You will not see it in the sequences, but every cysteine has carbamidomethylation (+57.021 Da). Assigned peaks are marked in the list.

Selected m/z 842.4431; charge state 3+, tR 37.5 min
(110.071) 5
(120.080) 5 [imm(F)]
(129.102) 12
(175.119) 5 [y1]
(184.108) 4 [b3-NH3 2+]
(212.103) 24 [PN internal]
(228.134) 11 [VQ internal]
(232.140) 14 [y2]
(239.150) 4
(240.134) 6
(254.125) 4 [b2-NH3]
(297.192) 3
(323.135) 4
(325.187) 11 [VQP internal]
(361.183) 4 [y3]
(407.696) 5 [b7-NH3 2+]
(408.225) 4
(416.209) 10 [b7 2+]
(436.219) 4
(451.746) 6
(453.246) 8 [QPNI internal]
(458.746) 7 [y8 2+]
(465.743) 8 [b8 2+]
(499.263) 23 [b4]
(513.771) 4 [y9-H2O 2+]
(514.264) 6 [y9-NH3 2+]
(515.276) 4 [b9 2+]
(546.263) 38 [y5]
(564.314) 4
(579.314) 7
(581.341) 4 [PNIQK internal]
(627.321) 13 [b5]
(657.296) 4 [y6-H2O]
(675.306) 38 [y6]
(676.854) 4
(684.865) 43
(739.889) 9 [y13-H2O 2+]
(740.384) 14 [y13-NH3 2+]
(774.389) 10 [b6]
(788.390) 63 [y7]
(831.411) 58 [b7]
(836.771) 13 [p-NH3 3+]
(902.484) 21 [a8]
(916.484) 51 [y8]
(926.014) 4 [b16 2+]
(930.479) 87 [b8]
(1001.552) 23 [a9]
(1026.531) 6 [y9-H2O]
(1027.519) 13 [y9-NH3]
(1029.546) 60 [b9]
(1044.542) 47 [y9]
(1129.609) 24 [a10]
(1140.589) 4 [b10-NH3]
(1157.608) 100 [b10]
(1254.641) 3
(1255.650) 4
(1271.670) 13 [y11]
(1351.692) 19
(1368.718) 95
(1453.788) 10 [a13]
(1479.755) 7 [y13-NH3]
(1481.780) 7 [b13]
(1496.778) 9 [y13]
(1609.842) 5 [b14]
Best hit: NRIDQFGVVQPNIQKLEGQEGR
ID confidence: 99%
Molecular formula: C108H177N35O35
Monoisotopic mass: 2524.3146 Da
Matched intensity: 80%
Order not shown by the fragments: N1-D4, N12-I13, G18-Q19

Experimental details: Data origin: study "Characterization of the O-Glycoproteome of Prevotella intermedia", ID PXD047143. The analysed material came from Prevotella intermedia ATCC 25611 = DSM 20706. Recorded for this sample: strain: ATCC 25611. Proteolysis was carried out with trypsin. Instrument for these spectra: Orbitrap Fusion Lumos.